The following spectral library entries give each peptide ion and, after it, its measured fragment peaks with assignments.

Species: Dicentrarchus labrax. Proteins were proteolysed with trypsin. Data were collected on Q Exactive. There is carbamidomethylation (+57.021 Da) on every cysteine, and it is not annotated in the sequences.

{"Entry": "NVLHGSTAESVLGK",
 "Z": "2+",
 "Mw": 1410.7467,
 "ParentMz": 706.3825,
 "mz": [102.055,110.072,120.081,127.087,129.102,130.086,141.102,145.222,147.113,159.112,166.061,169.097,186.124,187.107,195.087,197.128,199.070,200.102,204.134,214.118,223.155,234.124,251.150,274.119,282.120,283.348,288.119,289.338,299.138,308.171,317.218,327.202,335.754,348.549,378.214,398.817,416.286,419.241,436.266,464.261,489.735,503.318,507.469,521.283,534.279,543.244,543.283,543.323,547.095,571.762,579.527,582.306,583.246,599.825,604.814,608.313,632.286,632.360,654.346,670.278,689.365,691.348,696.332,697.869,703.397,741.350,751.335,769.344,780.395,787.077,804.440,853.315,864.418,882.430,891.474,909.447,930.485,948.499,950.492,975.883,978.460,996.469,1061.505,1067.543,1077.531,1085.557,1095.539,1198.636,1208.626,1209.632,1264.156],
 "rel_int": [0.06,0.77,0.03,0.06,0.40,0.20,0.09,0.03,0.29,0.05,0.04,0.11,1.00,0.04,0.06,0.03,0.03,0.03,0.81,0.89,0.11,0.05,0.26,0.03,0.03,0.03,0.03,0.03,0.04,0.06,0.54,0.23,0.03,0.03,0.04,0.03,0.10,0.03,0.11,0.18,0.10,0.19,0.03,0.07,0.04,0.04,0.55,0.03,0.03,0.03,0.04,0.12,0.07,0.32,0.06,0.04,0.04,0.06,0.07,0.05,0.04,0.06,0.04,0.07,0.06,0.04,0.08,0.13,0.06,0.06,0.08,0.03,0.09,0.21,0.10,0.16,0.05,0.78,0.04,0.03,0.24,0.21,0.04,0.06,0.22,0.49,0.10,0.12,0.07,0.07,0.04],
 "ion": ["imm E","imm H","","","y1-18","y1-17","","","y1","","","","a2","y2-17","internal HG","","","","y2","b2","internal LH-28","","internal LH","","internal HGS","","internal AES","","","internal LHG","y3","b3","","","","","y4","","a4","b4","b10-18(2+)","y5","","b5","y11-18(2+)","","y11(2+)","","","","","","","y12(2+)","b12(2+)","b6","","y6","","","","b7-18","","prec-17(2+)","y7","","","","b8","","y8","","","","y9","b9","y10-18","y10","","","b10-18","b10","","y11-18","b11-18","y11","b11","y12","b12","b12 13C",""]}
Confidence in the match: secure

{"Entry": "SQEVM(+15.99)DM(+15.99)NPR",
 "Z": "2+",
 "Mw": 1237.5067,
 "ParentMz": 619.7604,
 "mz": [87.451,92.486,94.558,101.050,104.933,105.067,110.682,115.555,124.680,125.950,132.761,144.981,154.036,154.535,171.664,174.670,181.061,200.541,207.796,211.998,216.099,217.724,233.856,241.082,247.111,272.172,283.347,301.014,306.038,316.422,345.141,349.001,471.215,555.335,596.874,648.276,731.317,795.313,830.383,894.377,959.426,1023.425],
 "rel_int": [0.11,0.25,0.11,0.13,0.11,0.72,0.12,0.12,0.13,0.13,0.10,0.12,0.12,0.12,0.11,0.12,0.23,0.12,0.12,0.12,1.00,0.10,0.11,0.16,0.13,0.29,0.13,0.10,0.13,0.14,0.53,0.11,0.13,0.46,0.12,0.26,0.33,0.38,0.18,0.20,0.18,0.19],
 "ion": ["","","","","","","","","","","","","","","","","","","","","b2","","","","","y2","","","","","b3","","","","","y5","y6-64","y6","y7-64","y7","y8-64","y8"]}
Confidence in the match: secure

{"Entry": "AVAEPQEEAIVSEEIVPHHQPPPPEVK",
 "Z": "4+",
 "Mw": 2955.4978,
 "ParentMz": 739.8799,
 "mz": [215.139,217.082,226.118,235.119,241.082,242.150,243.134,246.181,258.108,259.093,266.124,298.139,299.061,306.145,316.150,324.156,326.172,330.129,337.151,343.198,346.124,355.161,371.192,372.176,425.202,445.192,459.210,466.193,472.244,472.277,476.737,484.202,500.238,518.260,555.239,558.276,569.328,583.308,599.303,617.326,622.830,626.276,631.834,640.327,650.314,651.296,654.307,666.382,668.325,681.366,684.281,706.336,725.346,745.423,755.320,763.434,763.502,767.392,784.359,787.110,792.398,793.424,802.434,812.909,819.418,854.389,863.777,866.952,874.467,891.487,910.469,914.780,920.466,925.422,960.003,960.502,962.019,987.478,1017.037,1017.489,1028.545,1034.506,1038.509,1055.485,1057.505,1112.519,1116.573,1117.089,1128.531,1156.579,1163.555,1164.556,1181.107,1217.834,1262.662,2018.576,2180.772,2232.356,2594.633,2931.833],
 "rel_int": [0.08,0.12,0.34,0.19,0.09,0.43,0.09,0.24,0.07,0.10,0.05,0.18,0.07,0.06,0.07,0.06,0.07,0.09,0.09,0.06,0.27,0.35,0.13,0.14,0.06,0.12,0.08,0.06,0.06,0.12,0.05,0.25,0.20,0.06,0.34,0.11,0.25,0.07,0.06,0.06,0.06,0.05,0.35,0.08,0.09,0.05,0.06,0.29,0.25,0.11,0.06,0.19,0.07,0.05,0.05,1.00,0.05,0.08,0.11,0.06,0.05,0.05,0.07,0.05,0.12,0.15,0.06,0.11,0.09,0.07,0.29,0.05,0.08,0.32,0.13,0.18,0.05,0.07,0.06,0.11,0.16,0.09,0.17,0.08,0.11,0.05,0.08,0.08,0.06,0.05,0.06,0.07,0.08,0.05,0.53,0.05,0.05,0.05,0.05,0.05],
 "ion": ["internal EI-28","internal SE","internal PQ","internal PH","internal EE-18","b3","internal EI","y2","internal QE","internal EE","internal HQ","internal AEP","","internal PPE-18","internal VSE","internal PPE","internal PEV","internal EEA","internal EPQ-18","a4","internal SEE","internal EPQ","b4","internal EEI","","internal VSEE","internal SEEI","","","y4","","internal EPQE","internal PHHQ","internal PPPPE","internal PQEEA","","y5","y10(2+)","","internal PPPPEV","y11-18(2+)","","y11(2+)","","","","","y6","internal PQEEAI","y12(2+)","","","b7","y7-18","","y7","","","","","","y14-18(2+)","y14(2+)","","","b8","","y15(2+)","y8-17","y8","y16(2+)","","","b9","y17(2+)","y17(2+) 13C","","","","","y9","","b10","","","","","","","","","","y21(2+)","","y11","","","","",""]}
Confidence in the match: secure

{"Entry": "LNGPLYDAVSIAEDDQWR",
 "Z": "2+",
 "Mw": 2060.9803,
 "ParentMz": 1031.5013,
 "mz": [144.565,147.113,152.052,155.081,175.119,183.149,196.768,211.144,212.103,215.078,217.988,252.098,268.165,271.129,272.305,309.731,319.176,337.188,342.167,348.153,363.830,365.182,370.068,375.348,403.234,414.271,450.271,458.741,489.257,498.795,528.248,604.285,613.335,848.352,919.388,1119.506,1172.616,1218.575,1286.710,1289.617,1404.640,1407.715,1561.592,1567.700,1568.703,1963.102],
 "rel_int": [0.09,0.08,0.07,0.14,0.28,0.15,0.11,0.10,0.22,0.07,0.07,0.09,0.10,0.12,0.08,0.09,0.09,0.19,0.09,0.08,0.07,0.27,0.07,0.07,0.08,0.09,0.17,0.08,0.28,0.07,0.11,0.19,0.10,0.18,0.44,1.00,0.09,0.28,0.10,0.40,0.57,0.18,0.09,0.22,0.27,0.09],
 "ion": ["","","","internal GP","y1","internal PL-28","","internal PL","","","","","internal GPL","","","","","","","","","b4-17","","","","","","","y3","","","y4","","y6","y7","y9","","y10","","y11","y12","","","y13","y13 13C",""]}
Confidence in the match: secure